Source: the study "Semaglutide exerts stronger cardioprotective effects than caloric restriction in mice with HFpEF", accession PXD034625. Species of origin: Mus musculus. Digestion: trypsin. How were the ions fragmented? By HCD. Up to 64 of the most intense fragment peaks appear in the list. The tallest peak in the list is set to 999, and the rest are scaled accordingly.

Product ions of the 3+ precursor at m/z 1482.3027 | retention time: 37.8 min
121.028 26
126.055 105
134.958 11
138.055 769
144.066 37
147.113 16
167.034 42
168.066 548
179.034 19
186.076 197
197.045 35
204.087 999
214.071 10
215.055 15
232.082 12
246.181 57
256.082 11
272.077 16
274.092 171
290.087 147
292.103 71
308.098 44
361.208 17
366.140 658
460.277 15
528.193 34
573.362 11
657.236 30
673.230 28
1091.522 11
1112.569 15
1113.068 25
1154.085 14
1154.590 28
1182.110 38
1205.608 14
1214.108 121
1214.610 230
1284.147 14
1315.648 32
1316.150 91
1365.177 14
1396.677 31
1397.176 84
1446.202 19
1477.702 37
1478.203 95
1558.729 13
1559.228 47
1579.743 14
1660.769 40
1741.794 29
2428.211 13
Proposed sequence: IN(+2220.77)VSYTGERPSSNM(+15.99)VIVDVK
Match confidence: 90%
Mods: an N-glycan of composition HexNAc4Hex5NeuAc1NeuGc1 on N2 and oxidation on M14 | Chemical formula: C179H294N32O95S | Precursor error: -0.4 ppm | Share of listed intensity explained: 88% | Organism: Mus musculus | Neutral mass: 4443.886 Da
Assigned peaks: 138.055 = HexNAc fragment oxonium, 144.066 = HexNAc fragment oxonium, 147.113 = y1, 168.066 = HexNAc-2H2O oxonium, 186.076 = HexNAc-H2O oxonium, 204.087 = HexNAc oxonium, 246.181 = y2, 274.092 = NeuAc-H2O oxonium, 290.087 = NeuGc-H2O oxonium, 292.103 = NeuAc oxonium, 308.098 = NeuGc oxonium, 361.208 = y3, 366.140 = HexHexNAc oxonium, 460.277 = y4, 528.193 = Hex2HexNAc oxonium, 573.362 = y5, 657.236 = HexHexNAcNeuAc oxonium, 1112.569 = Y0^2, 1113.068 = Y0^2+i, 1214.108 = Y1^2, 1214.610 = Y1^2+i, 1315.648 = Y2^2, 1316.150 = Y2^2+i, 1396.677 = Y3^2, 1397.176 = Y3^2+i, 1477.702 = Y4^2, 1478.203 = Y4^2+i, 1558.729 = Y5^2